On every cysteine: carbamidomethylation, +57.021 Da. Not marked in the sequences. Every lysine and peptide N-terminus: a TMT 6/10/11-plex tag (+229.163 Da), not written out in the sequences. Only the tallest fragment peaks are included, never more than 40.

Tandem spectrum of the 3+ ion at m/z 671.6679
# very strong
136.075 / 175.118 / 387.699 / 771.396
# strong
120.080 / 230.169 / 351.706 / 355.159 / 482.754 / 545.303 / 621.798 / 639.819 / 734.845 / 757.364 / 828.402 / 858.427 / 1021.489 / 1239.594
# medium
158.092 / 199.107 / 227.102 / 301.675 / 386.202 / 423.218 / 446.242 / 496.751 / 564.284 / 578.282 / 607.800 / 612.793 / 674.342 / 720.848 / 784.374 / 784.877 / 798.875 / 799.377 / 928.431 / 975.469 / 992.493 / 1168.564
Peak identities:
m/z 175.118: y1
m/z 545.303: y4
m/z 674.342: y5
m/z 771.396: y6
m/z 386.202: y6++
m/z 858.427: y7
m/z 1021.489: y8
m/z 1168.564: y9
m/z 1239.594: y10
m/z 784.374: y13++
m/z 446.242: b2
m/z 301.675: b3++
m/z 387.699: b5++
m/z 423.218: b6++
m/z 992.493: b7
m/z 496.751: b7++
m/z 578.282: b8++
m/z 621.798: b9++
m/z 734.845: b11++
m/z 798.875: b12++
m/z 158.092: y1-NH3
m/z 757.364: b5-NH3
m/z 828.402: b6-NH3
m/z 975.469: b7-NH3
m/z 612.793: b9-H2O++
m/z 199.107: internal-PE-CO
m/z 227.102: internal-PE
m/z 355.159: internal-PEQ
m/z 120.080: imm(F)
m/z 136.075: imm(Y)
m/z 230.169: cleaved tag
m/z 799.377: b12++ 13C
Leading candidate: TDRGDAFYSPEQLER (99%)
Mods: only the fixed ones
Monoisotopic mass: 2011.9802 Da
Precursor error: +0.8 ppm
Explained intensity: 84%
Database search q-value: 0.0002
Protein: Uncharacterized protein (CHLRE_17g740261v5, A0A2K3CRP4)
Protein positions: 413-427
Measured neutral mass: 2011.982 Da
Order not fixed by the main ion series: T1-D2, G4-D5, L13-E14

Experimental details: The analysed material came from Chlamydomonas reinhardtii. Conditions of this sample: method: TMT 6-plex, Q Exactive Plus. Proteolysis: trypsin. The spectra were recorded with HCD fragmentation.